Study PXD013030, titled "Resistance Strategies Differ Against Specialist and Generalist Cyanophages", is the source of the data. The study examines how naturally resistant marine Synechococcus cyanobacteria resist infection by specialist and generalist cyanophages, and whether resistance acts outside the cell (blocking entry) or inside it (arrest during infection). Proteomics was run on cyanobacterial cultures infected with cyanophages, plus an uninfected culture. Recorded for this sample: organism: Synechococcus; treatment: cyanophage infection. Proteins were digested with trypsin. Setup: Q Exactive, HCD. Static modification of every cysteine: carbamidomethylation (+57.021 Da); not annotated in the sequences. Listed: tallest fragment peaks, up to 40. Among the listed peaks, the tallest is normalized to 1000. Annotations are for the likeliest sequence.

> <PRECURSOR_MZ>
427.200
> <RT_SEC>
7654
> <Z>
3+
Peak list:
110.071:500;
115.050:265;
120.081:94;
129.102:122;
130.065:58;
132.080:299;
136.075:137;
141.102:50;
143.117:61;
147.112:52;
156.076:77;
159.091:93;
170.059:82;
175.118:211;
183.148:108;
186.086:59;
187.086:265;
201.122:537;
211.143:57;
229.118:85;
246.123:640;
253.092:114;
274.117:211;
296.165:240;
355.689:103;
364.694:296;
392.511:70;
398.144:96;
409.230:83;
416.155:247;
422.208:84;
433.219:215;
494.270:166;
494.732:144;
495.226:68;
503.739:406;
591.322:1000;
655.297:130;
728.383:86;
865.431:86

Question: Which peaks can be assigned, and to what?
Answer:
* 110.071 = imm(H)
* 136.075 = imm(Y)
* 159.091 = imm(W)
* 175.118 = y1
* 246.123 = a2
* 253.092 = internal DH
* 274.117 = b2
* 296.165 = y5^2
* 364.694 = y6^2
* 416.155 = internal YDH
* 422.208 = y7^2
* 494.270 = y4
* 494.732 = y8-H2O^2
* 495.226 = y8-NH3^2
* 503.739 = y8^2
* 591.322 = y5
* 728.383 = y6

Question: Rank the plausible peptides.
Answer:
1. SWYDHPGYVR: 0.99